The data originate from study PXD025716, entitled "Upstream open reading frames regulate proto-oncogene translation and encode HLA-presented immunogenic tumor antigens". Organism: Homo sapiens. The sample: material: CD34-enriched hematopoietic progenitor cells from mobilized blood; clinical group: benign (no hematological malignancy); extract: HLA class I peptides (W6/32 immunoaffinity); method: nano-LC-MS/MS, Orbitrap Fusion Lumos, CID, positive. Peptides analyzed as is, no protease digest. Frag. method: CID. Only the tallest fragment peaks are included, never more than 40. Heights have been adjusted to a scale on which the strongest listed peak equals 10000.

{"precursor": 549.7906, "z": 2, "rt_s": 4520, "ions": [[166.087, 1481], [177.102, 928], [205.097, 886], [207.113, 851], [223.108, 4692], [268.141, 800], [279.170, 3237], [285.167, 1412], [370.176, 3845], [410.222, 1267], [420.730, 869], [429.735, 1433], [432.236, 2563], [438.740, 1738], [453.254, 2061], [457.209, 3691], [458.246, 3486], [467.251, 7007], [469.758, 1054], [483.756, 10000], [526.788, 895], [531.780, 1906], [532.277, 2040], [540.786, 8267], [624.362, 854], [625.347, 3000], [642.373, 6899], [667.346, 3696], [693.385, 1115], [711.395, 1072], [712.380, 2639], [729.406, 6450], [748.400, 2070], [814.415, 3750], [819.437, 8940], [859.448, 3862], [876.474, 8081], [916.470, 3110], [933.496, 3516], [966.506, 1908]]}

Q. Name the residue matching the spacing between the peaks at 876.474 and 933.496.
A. Spacing 57.022 -> glycine (G), residue mass 57.021.

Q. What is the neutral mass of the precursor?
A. A neutral mass of 1097.567 Da follows from (m/z − 1.00728) × 2.

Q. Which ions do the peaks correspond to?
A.
precursor-H2O++	540.79
b7	876.47
b8++	467.25
b5	642.37
b6	729.41
y2	223.11
b7-NH3	859.45
y3	370.18
y7	814.42
y6	667.35
y4	457.21
b8	933.50
b8-H2O++	458.25
b8-NH3	916.47
b5-NH3	625.35
b6-NH3	712.38
b3	432.24
b7++	438.74
y1	166.09
b7-H2O++	429.74
b2	285.17
b6-H2O	711.40
y2-H2O	205.10
b5-H2O	624.36
b2-NH3	268.14

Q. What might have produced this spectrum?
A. QRFPLSFGF
Reliability: 99%

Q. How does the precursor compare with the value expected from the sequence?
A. Against the calculated m/z of 549.7902, the error is +0.8 ppm.